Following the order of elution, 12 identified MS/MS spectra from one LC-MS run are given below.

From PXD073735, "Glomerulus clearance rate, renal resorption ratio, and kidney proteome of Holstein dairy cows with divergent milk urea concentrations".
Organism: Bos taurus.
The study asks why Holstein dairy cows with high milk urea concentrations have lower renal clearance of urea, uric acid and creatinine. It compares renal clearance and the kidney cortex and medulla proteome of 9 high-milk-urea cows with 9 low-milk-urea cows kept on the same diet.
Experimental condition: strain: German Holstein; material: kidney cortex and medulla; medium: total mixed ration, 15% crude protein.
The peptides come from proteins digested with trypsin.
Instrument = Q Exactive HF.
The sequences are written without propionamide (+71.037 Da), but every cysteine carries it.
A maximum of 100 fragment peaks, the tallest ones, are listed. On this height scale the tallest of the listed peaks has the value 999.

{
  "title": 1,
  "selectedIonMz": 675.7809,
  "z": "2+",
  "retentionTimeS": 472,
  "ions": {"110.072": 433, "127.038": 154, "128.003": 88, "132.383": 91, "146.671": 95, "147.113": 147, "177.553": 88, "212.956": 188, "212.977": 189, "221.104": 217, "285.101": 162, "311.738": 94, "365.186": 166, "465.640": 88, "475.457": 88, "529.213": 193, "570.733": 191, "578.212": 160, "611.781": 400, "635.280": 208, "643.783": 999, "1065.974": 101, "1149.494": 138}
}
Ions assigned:
* 147.11 = y1 +K
* 365.19 = y3 +AM[Oxidation]
* 285.10 = b2 +HM[Oxidation]
* 529.21 = b9++
* 1149.49 = y10-CH4SO
* 221.10 = b2-CH4SO
* 643.78 = parent-CH4SO++
* 110.07 = imm H
Possible peptides:
1. HM[Oxidation]ETGNHYAM[Oxidation]K, probability 0.90
Formula: C55H83N17O19S2
Error: -1.5 ppm
Protein: cAMP-dependent protein kinase catalytic subunit alpha (PRKACA, P00517)
Residues: 63-73
Species: Bos taurus

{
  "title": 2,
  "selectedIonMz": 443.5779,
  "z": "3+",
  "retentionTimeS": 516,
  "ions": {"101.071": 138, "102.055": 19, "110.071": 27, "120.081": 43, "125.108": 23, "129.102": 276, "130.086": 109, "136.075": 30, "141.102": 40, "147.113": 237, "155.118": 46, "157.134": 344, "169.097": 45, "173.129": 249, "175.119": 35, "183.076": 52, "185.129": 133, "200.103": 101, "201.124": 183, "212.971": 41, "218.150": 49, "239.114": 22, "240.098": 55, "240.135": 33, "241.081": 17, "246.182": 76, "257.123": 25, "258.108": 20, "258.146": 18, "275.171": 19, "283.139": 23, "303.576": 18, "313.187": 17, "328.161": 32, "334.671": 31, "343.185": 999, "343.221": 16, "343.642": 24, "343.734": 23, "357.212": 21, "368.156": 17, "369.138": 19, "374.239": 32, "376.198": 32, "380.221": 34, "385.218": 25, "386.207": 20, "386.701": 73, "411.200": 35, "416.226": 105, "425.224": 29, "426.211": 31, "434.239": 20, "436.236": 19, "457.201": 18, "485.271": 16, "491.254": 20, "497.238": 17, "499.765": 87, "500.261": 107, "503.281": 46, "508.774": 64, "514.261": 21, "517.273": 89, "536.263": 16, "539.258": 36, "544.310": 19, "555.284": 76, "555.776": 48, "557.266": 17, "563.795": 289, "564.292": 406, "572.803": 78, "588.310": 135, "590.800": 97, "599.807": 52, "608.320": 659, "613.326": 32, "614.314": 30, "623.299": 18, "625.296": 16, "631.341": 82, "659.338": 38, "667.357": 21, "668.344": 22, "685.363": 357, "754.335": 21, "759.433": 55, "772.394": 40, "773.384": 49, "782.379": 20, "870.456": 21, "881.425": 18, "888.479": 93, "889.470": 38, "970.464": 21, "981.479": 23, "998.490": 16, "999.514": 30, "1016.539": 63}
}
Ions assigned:
* 147.11 = y1 +K
* 246.18 = y2 +V
* 374.24 = y3 +Q
* 503.28 = y4 +E
* 631.34 = y5 +Q
* 759.43 = y6 +K
* 380.22 = y6++
* 888.48 = y7 +E
* 1016.54 = y8 +Q
* 508.77 = y8++
* 572.80 = y9++ +Q
* 608.32 = y10++ +A
* 185.13 = b2 +LA
* 313.19 = b3 +Q
* 129.10 = y1-H2O
* 130.09 = y1-NH3
* 357.21 = y3-NH3
* 485.27 = y4-H2O
* 613.33 = y5-H2O
* 614.31 = y5-NH3
* 999.51 = y8-NH3
* 499.77 = y8-H2O++
* 500.26 = y8-NH3++
* 563.80 = y9-H2O++
* 564.29 = y9-NH3++
* 599.81 = y10-NH3++
* 157.13 = a2
* 200.10 = internal AQ
* 240.10 = internal QE-H2O
* 240.14 = internal EK-H2O
* 257.12 = internal QQ
* 258.11 = internal QE
* 258.15 = internal EK
* 328.16 = internal AQQ
* 386.21 = internal QEK
* 457.20 = internal AQQE
* 514.26 = internal QQEK
* 101.07 = imm Q
* 102.06 = imm E
Possible peptides:
1. LAQQEKQEQVK, probability 0.99
Formula: C56H97N17O20
Error: +1.7 ppm
Protein: MICOS complex subunit MIC60 (IMMT, F1MXX0)
Residues: 195-205
Species: Bos taurus

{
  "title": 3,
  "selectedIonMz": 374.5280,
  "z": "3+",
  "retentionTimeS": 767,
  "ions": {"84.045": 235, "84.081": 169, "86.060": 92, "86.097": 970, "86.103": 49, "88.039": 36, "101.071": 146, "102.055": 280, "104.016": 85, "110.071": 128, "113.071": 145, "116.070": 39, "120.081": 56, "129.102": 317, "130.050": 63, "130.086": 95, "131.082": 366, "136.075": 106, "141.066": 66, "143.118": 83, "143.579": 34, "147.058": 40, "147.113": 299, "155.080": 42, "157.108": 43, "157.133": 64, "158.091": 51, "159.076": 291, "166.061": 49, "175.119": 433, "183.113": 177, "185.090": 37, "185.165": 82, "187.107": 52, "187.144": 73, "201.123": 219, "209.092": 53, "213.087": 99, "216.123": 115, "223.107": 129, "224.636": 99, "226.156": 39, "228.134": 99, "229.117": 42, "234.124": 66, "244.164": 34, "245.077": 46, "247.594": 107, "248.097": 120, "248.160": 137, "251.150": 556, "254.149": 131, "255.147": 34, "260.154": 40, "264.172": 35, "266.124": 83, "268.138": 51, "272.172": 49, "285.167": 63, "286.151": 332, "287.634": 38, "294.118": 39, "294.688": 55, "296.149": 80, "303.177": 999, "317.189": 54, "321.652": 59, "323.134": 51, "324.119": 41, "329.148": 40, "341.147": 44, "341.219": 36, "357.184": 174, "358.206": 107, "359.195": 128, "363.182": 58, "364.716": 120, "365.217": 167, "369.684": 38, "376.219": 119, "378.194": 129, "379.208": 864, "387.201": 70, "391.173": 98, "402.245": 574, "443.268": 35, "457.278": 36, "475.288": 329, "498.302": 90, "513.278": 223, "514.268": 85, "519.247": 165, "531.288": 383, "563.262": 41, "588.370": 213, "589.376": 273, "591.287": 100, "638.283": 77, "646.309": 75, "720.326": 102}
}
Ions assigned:
* 175.12 = y1 +R
* 303.18 = y2 +Q
* 402.25 = y3 +V
* 531.29 = y4 +E
* 646.31 = y5 +D
* 251.15 = b2 +LH
* 379.21 = b3 +Q
* 591.29 = b5 +PD
* 296.15 = b5++
* 720.33 = b6 +E
* 157.11 = y1-H2O
* 158.09 = y1-NH3
* 285.17 = y2-H2O
* 286.15 = y2-NH3
* 143.58 = y2-NH3++
* 513.28 = y4-H2O
* 363.18 = y6-H2O++
* 287.63 = b5-NH3++
* 185.09 = internal PD-CO
* 201.12 = internal EV-CO
* 213.09 = internal PD
* 228.13 = internal VQ
* 229.12 = internal EV
* 245.08 = internal DE
* 266.12 = internal HQ
* 341.15 = internal QPD
* 84.05 = imm E-H2O
* 86.10 = imm L/I
* 88.04 = imm D
* 101.07 = imm Q
* 102.06 = imm E
* 110.07 = imm H
Possible peptides:
1. LHQPDEVQR, probability 0.99
Formula: C47H76N16O16
Error: -0.3 ppm
Protein: Ectonucleoside triphosphate diphosphohydrolase 5 (ENTPD5, E1BPW0)
Residues: 319-327
Species: Bos taurus

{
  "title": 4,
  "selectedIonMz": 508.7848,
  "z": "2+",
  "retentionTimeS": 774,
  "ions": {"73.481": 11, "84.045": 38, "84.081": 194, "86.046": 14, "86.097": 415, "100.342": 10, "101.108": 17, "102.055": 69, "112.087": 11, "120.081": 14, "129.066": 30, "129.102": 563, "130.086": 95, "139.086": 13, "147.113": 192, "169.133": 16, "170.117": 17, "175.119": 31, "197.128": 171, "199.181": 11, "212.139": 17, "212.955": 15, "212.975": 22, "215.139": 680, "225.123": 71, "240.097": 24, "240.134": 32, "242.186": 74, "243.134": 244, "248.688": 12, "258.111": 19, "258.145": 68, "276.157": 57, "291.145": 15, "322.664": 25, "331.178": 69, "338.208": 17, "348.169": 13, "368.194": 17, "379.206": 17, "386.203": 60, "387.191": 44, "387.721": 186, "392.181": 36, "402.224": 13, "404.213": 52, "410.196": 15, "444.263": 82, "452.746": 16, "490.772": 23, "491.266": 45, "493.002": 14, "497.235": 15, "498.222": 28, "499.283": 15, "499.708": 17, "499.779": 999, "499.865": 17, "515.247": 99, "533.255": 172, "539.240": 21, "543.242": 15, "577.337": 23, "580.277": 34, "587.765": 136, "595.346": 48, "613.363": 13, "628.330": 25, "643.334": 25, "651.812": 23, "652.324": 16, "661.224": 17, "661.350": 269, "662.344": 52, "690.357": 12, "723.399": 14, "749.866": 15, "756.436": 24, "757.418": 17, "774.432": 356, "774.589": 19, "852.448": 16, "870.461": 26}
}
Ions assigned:
* 147.11 = y1 +K
* 276.16 = y2 +E
* 404.21 = y3 +Q
* 533.26 = y4 +E
* 661.35 = y5 +K
* 331.18 = y5++
* 774.43 = y6 +L
* 387.72 = y6++
* 444.26 = y7++ +I
* 243.13 = b2 +EI
* 870.46 = b7
* 129.10 = y1-H2O
* 130.09 = y1-NH3
* 258.15 = y2-H2O
* 386.20 = y3-H2O
* 387.19 = y3-NH3
* 515.25 = y4-H2O
* 643.33 = y5-H2O
* 322.66 = y5-NH3++
* 379.21 = y6-NH3++
* 225.12 = b2-H2O
* 338.21 = b3-H2O
* 595.35 = b5-H2O
* 723.40 = b6-H2O
* 852.45 = b7-H2O
* 102.06 = a1
* 215.14 = a2
* 499.78 = parent-H2O++
* 242.19 = internal LK
* 499.28 = internal LKEQ
* 84.05 = imm E-H2O
* 84.08 = imm K-NH3
* 86.10 = imm L/I
* 101.11 = imm K
Possible peptides:
1. EILKEQEK, probability 0.98
Formula: C44H77N11O16
Error: +0.1 ppm

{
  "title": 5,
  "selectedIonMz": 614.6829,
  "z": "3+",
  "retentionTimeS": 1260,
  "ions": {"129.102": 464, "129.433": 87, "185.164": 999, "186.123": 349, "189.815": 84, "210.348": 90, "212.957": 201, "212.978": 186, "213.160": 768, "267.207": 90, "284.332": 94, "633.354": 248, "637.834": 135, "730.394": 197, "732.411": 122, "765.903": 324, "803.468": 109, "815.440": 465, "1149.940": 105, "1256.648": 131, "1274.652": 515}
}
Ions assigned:
* 633.35 = y6
* 732.41 = y7 +V
* 803.47 = y8 +A
* 1274.65 = y13
* 637.83 = y13++
* 730.39 = y15++ +GK
* 765.90 = y16++ +A
* 815.44 = y17++ +V
* 213.16 = b2 +VL
* 129.10 = y1-H2O
* 1256.65 = y13-H2O
* 185.16 = a2
* 186.12 = internal GK
Possible peptides:
1. VLVAGKPAESSAVAASEKK, probability 0.90
Formula: C80H140N22O27
Error: +0.6 ppm
Protein: NADH dehydrogenase [ubiquinone] 1 alpha subcomplex subunit 7 (NDUFA7, Q05752)
Residues: 75-93
Species: Bos taurus

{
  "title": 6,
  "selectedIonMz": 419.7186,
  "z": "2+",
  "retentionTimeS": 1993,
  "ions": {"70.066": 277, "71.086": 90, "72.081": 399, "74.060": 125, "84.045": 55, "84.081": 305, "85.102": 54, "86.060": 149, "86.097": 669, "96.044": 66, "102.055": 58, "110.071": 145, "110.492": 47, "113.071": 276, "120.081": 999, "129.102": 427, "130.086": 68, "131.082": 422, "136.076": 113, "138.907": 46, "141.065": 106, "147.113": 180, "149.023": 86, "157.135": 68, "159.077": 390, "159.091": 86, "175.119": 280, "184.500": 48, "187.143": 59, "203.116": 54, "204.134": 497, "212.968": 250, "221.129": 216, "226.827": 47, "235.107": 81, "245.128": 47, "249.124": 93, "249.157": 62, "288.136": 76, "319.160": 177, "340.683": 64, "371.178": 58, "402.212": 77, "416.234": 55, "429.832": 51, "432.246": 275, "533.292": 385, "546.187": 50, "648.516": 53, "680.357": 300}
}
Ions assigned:
* 147.11 = y1 +K
* 204.13 = y2 +G
* 319.16 = y3 +D
* 432.25 = y4 +L
* 533.29 = y5 +T
* 680.36 = y6 +F
* 340.68 = y6++
* 159.08 = b2 +GT
* 129.10 = y1-H2O
* 130.09 = y1-NH3
* 141.07 = b2-H2O
* 288.14 = b3-H2O
* 131.08 = a2
* 221.13 = internal TF-CO
* 249.12 = internal TF
* 74.06 = imm T
* 84.08 = imm K-NH3
* 86.10 = imm L/I
* 120.08 = imm F
Possible peptides:
1. GTFTLDGK, probability 0.99
Formula: C37H59N9O13
Error: -0.7 ppm
Protein: Galactose mutarotase (GALM, Q5EA79)
Residues: 86-93
Species: Bos taurus

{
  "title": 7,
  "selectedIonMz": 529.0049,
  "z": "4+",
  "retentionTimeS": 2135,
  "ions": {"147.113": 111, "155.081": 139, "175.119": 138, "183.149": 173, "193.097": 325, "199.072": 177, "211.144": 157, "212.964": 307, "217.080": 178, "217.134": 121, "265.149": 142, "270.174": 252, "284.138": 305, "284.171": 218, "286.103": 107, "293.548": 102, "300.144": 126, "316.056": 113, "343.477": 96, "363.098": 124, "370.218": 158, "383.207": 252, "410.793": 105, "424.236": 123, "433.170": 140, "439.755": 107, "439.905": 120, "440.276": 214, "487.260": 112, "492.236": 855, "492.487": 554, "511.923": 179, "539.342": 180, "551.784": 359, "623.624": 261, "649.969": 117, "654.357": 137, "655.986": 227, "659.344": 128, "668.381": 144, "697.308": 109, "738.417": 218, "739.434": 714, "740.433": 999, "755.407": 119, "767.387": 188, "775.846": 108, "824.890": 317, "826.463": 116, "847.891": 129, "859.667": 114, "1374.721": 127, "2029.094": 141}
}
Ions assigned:
* 147.11 = y1 +K
* 440.28 = y3 +HR
* 539.34 = y4 +V
* 270.17 = y4++
* 668.38 = y5 +E
* 739.43 = y6 +A
* 370.22 = y6++
* 826.46 = y7 +S
* 487.26 = y8++ +F
* 551.78 = y9++ +E
* 659.34 = y11++ +SK
* 439.91 = y11+++
* 767.39 = y13++ +SE
* 511.92 = y13+++
* 824.89 = y14++ +D
* 623.62 = y16+++ +GY
* 655.99 = y17+++ +P
* 492.24 = y17++++
* 284.14 = b3-H2O
* 217.13 = a2
* 433.17 = internal PGYD
* 492.49 = y17++++ isotope
Possible peptides:
1. FPGYDSESKEFSAEVHRK, probability 0.99
Formula: C94H137N25O31
Error: -0.3 ppm

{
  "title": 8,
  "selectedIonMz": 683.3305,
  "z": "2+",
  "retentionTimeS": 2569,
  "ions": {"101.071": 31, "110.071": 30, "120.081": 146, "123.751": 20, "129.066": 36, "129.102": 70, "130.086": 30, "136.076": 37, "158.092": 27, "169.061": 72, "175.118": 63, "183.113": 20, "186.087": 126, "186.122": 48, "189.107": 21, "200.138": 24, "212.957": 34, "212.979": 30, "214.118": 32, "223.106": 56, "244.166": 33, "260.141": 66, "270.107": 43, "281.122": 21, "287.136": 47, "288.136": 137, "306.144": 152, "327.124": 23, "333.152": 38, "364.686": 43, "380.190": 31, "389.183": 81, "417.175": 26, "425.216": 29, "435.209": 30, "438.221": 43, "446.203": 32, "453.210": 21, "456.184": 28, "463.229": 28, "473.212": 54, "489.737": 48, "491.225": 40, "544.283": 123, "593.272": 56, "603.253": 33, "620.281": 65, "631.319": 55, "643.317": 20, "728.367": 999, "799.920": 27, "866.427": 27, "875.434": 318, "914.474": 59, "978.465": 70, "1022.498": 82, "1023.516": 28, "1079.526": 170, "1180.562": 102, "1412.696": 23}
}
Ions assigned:
* 175.12 = y1 +R
* 544.28 = y6
* 631.32 = y7 +S
* 728.37 = y8 +P
* 364.69 = y8++
* 875.43 = y9 +F
* 438.22 = y9++
* 1022.50 = y10 +F
* 1079.53 = y11 +G
* 1180.56 = y12 +T
* 186.09 = b2 +GQ
* 287.14 = b3 +T
* 491.23 = b5 +GF
* 169.06 = b2-NH3
* 270.11 = b3-NH3
* 473.21 = b5-H2O
* 620.28 = b6-H2O
* 158.09 = a2
* 463.23 = a5
* 129.07 = internal GA
* 288.14 = internal TGF-H2O
* 306.14 = internal TGF
* 453.21 = internal TGFF
* 101.07 = imm Q
* 120.08 = imm F
Possible peptides:
1. GQTGFFPSPGGASR, probability 0.99
Formula: C60H88N18O19
Error: -0.6 ppm
Protein: Exocyst complex component 8 (EXOC8, A4IF89)
Residues: 135-148
Species: Bos taurus

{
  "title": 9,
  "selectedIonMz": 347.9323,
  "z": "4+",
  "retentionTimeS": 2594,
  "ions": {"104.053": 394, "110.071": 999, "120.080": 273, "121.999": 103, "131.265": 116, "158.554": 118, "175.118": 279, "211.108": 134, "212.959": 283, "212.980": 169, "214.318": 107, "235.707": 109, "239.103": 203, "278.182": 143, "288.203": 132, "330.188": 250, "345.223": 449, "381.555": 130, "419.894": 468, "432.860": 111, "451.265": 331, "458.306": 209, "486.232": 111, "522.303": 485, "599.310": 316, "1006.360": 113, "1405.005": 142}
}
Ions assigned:
* 175.12 = y1 +R
* 288.20 = y2 +L
* 451.27 = y3 +Y
* 522.30 = y4 +A
* 330.19 = y5++ +H
* 381.56 = y9+++
* 419.89 = y10+++ +D
* 486.23 = internal DRDV
* 104.05 = imm M
* 110.07 = imm H
Possible peptides:
1. MDRDVLHAYLR, probability 0.99
Formula: C60H97N19O17S
Error: -2.1 ppm
Protein: Mitochondrial-processing peptidase subunit alpha (PMPCA, Q0P5M8)
Residues: 233-243
Species: Bos taurus

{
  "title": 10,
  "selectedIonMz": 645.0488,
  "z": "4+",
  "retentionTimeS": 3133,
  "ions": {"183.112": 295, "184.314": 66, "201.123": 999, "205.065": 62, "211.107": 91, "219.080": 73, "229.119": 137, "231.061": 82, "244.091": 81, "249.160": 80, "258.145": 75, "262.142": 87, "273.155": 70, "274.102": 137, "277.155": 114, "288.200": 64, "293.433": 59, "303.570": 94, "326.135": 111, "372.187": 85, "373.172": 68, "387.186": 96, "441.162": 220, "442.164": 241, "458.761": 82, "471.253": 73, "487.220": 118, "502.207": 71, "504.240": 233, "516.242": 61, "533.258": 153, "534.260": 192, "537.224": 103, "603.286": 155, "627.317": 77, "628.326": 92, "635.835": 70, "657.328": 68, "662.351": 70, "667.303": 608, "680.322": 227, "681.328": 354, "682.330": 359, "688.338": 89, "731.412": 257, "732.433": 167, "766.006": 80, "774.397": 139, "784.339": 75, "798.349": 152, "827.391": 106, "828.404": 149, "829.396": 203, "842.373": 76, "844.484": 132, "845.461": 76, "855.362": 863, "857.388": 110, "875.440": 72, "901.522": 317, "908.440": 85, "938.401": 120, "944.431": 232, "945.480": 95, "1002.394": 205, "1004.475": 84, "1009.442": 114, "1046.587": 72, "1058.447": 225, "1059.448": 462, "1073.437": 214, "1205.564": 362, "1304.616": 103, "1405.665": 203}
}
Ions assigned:
* 262.14 = y2 +DK
* 504.24 = y4 +NQ
* 667.30 = y5 +Y
* 798.35 = y6 +M
* 855.36 = y7 +G
* 1002.39 = y8 +M[Oxidation]
* 1073.44 = y9 +A
* 537.22 = y9++
* 201.12 = b2 +TV
* 1405.67 = b13
* 372.19 = y3-H2O
* 373.17 = y3-NH3
* 487.22 = y4-NH3
* 938.40 = y8-CH4SO
* 1009.44 = y9-CH4SO
* 183.11 = b2-H2O
* 274.10 = internal ESG
Possible peptides:
1. TVYLVHNFTESGGVAM[Oxidation]GMYNQDK, probability 0.90
Formula: C112H169N29O37S2
Error: -0.6 ppm
Protein: Isocitrate dehydrogenase [NADP] cytoplasmic (IDH1, Q9XSG3)
Residues: 165-187
Species: Bos taurus

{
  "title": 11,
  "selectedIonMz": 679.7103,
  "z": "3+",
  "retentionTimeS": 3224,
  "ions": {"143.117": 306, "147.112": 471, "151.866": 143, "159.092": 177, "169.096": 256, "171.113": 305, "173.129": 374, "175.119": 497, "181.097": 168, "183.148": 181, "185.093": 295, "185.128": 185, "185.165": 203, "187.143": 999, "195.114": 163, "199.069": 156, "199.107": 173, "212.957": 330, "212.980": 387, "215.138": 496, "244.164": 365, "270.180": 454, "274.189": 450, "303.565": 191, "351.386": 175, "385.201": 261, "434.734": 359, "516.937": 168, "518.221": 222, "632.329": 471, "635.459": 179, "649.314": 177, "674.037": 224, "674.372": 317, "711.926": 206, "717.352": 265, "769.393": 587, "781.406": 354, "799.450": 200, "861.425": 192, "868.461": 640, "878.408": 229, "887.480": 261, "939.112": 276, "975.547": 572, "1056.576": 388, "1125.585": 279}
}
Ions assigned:
* 175.12 = y1 +R
* 632.33 = y5
* 769.39 = y6 +H
* 385.20 = y6++
* 868.46 = y7 +V
* 434.73 = y7++
* 1125.59 = y10 +SGI
* 799.45 = b9
* 1056.58 = b12 +LSG
* 674.04 = parent-NH3+++
* 270.18 = internal GIV
* 674.37 = parent-NH3+++ isotope
Possible peptides:
1. RAGLGSGLSLSGIVHQELSR, probability 0.90
Formula: C86H149N29O28
Error: -1.8 ppm
Protein: Very long-chain specific acyl-CoA dehydrogenase, mitochondrial (ACADVL, P48818)
Residues: 512-531
Species: Bos taurus

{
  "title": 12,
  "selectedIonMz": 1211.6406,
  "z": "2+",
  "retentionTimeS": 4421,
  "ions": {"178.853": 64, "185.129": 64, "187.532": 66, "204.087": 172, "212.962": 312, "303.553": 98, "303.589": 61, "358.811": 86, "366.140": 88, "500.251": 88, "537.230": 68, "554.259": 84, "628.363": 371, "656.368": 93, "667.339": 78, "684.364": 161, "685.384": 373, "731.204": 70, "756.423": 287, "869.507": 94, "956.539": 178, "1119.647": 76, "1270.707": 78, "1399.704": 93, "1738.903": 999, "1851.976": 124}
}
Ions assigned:
* 628.36 = y6
* 685.38 = y7 +G
* 756.42 = y8 +A
* 869.51 = y9 +L
* 956.54 = y10 +S
* 1399.70 = y13 +EWQ
* 1738.90 = y16 +PLE
* 1851.98 = y17 +L
* 185.13 = b2 +LA
* 684.36 = b7
* 554.26 = b6-NH3
* 667.34 = b7-NH3
* 656.37 = a7
Possible peptides:
1. LASQGNLPLEEWQSLAGPPSSKL, probability 0.90
Formula: C108H172N28O35
Error: +5.2 ppm
Protein: Peroxisomal bifunctional enzyme (EHHADH, A0AAA9SND8)
Residues: 701-723
Species: Bos taurus